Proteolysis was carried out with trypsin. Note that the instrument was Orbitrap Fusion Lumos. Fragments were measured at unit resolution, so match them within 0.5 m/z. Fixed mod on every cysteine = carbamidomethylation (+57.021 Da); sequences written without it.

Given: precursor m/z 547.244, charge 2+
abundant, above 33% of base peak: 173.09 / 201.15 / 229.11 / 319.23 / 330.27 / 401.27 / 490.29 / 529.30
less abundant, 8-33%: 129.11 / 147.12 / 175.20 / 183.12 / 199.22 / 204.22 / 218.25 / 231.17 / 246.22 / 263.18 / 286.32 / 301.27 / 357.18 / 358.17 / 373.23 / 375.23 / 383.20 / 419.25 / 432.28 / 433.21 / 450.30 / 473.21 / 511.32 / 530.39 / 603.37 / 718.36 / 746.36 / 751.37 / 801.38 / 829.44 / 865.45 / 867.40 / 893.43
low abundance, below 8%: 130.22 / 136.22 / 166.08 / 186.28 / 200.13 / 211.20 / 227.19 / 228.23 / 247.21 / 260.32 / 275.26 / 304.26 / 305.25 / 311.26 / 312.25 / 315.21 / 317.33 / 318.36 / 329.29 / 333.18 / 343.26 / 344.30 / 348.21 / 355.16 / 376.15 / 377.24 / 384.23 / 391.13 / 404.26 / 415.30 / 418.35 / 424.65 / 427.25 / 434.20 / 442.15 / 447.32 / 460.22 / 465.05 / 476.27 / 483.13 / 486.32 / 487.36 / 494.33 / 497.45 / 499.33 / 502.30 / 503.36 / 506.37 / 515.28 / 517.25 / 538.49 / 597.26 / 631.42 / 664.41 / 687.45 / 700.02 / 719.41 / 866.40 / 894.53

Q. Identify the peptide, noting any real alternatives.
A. EVM[+15.9949]DIDEAR
Assignment confidence: secure

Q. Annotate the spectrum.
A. a2 (201.15); y4 (490.29); b2 (229.11); y6 (718.36); b4-H2O or y4-NH3 (473.21); b3-H2O (358.17); y5 (603.37); y2 (246.22); y7 (865.45); y3 (375.23); y1 (175.20); y7 iso1 (866.40); y2-H2O (228.23); a3 (348.21); b2-H2O (211.20)

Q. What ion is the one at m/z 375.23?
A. For m/z 375.23, the assignment is y3: the last 3 residues (EAR), charge 1+.

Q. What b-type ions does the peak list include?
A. b2.

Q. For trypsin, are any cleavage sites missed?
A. The peptide contains none.